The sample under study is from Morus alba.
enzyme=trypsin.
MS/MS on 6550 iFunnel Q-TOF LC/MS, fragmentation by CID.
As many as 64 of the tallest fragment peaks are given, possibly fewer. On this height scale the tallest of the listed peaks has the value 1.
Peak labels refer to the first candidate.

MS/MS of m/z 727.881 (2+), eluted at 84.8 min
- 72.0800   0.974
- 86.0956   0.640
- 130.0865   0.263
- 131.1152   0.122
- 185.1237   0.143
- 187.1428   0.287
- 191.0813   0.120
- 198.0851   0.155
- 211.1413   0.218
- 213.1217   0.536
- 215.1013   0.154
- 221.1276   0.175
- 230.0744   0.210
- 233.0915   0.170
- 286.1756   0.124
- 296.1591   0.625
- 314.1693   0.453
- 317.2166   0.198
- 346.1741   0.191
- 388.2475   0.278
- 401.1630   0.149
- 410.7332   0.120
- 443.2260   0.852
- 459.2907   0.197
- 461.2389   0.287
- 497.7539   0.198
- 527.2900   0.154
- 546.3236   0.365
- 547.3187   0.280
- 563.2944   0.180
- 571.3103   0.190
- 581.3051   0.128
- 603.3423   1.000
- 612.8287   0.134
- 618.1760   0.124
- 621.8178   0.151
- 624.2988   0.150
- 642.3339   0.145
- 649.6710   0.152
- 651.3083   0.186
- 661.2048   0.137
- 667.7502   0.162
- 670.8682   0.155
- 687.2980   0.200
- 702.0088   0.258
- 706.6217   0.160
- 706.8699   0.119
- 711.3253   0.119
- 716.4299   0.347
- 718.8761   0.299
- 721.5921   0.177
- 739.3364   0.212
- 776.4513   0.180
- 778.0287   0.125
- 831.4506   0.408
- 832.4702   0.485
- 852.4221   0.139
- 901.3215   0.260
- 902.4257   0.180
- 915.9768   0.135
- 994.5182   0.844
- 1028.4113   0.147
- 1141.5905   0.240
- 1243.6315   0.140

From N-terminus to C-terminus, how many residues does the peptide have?
Its length is 14 residues.

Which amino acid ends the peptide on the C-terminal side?
K = lysine.

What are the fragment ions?
72.08 [V immonium] | 86.10 [L/I immonium] | 130.09 [y1-NH3] | 213.12 [b2] | 286.18 [a3] | 296.16 [b3-H2O] | 314.17 [b3] | 317.22 [y3] | 443.23 [b4-H2O] | 459.29 [y5] | 461.24 [b4] | 497.75 [y10^2+] | 546.32 [y6] | 603.34 [y7] | 621.82 [y12^2+] | 624.30 [b5] | 716.43 [y8] | 718.88 [precursor-H2O^2+] | 739.34 [b6] | 831.45 [y9] | 852.42 [b7] | 994.52 [y10] | 1141.59 [y11]

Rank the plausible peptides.
- (+42.01)-AVTFYDLGSAAGLK 99%

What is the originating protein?
Elongation factor 1-delta (L484_005497, W9RY62, Morus notabilis), residues 2 to 15.